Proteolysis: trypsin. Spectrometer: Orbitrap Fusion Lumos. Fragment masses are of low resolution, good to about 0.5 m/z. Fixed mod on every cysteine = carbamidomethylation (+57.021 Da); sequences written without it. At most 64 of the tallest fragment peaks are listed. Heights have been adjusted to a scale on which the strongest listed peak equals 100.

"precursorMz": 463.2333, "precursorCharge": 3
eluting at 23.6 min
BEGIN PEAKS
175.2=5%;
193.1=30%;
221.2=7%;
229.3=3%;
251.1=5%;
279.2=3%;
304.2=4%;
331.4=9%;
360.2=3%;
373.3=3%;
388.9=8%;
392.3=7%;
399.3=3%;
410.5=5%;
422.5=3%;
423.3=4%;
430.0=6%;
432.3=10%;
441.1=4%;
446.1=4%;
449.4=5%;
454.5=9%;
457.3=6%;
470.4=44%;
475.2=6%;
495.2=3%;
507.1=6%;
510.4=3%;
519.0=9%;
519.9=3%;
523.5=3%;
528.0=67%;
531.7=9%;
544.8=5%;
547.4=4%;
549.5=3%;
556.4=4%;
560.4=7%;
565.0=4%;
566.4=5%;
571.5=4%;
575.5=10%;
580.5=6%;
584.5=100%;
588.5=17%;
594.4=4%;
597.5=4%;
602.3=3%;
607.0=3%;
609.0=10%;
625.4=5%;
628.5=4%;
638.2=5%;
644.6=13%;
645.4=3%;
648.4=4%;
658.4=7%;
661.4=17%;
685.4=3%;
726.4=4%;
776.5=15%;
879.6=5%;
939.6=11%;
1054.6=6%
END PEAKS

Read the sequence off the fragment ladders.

The precursor appears at m/z 463.2333 with charge 3+; its neutral mass is 1386.678 Da.

The y ladder begins at 19.018 (water plus a proton) and is read from the C-terminus:
y1 175.2: +156.2 = R
y2 304.2: +129.0 = E
y3 432.3: +128.1 = K/Q
y4 560.4: +128.1 = K/Q
y5 661.4: +101.0 = T
y6 776.5: +115.1 = D
y7 939.6: +163.1 = Y
y8 1054.6: +115.0 = D
Step from the final y ion to the whole peptide (MH+): 333.1 = maybe F + W, or M(+15.99) + W; order not shown

b ions in order from the N-terminus, measured from a proton (1.007):
b2 221.2: +220.2 = maybe G + Y; order not shown
b4 449.4: +228.2 = maybe D + L/I, or E + V, or M + P, or N + N; order not shown

From b 221.2, y 1054.6 and the neutral mass: 112.9 = L/I

Partial sequence: [gap 220.2]LDYDT(K/Q)(K/Q)ER. I and L are not distinguished.

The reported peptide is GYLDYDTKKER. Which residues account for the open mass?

Gap 220.2 -> GY (220.085)
The whole peptide comes to 1386.678 Da, against 1386.678 measured.

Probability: 0.99
Assignments:
m/z 175.2: y1
m/z 304.2: y2
m/z 432.3: y3
m/z 560.4: y4
m/z 661.4: y5
m/z 331.4: y5++
m/z 776.5: y6
m/z 388.9: y6++
m/z 939.6: y7
m/z 470.4: y7++
m/z 1054.6: y8
m/z 528.0: y8++
m/z 584.5: y9++
m/z 221.2: b2
m/z 449.4: b4
m/z 519.0: y8-H2O++
m/z 575.5: y9-H2O++
m/z 193.1: a2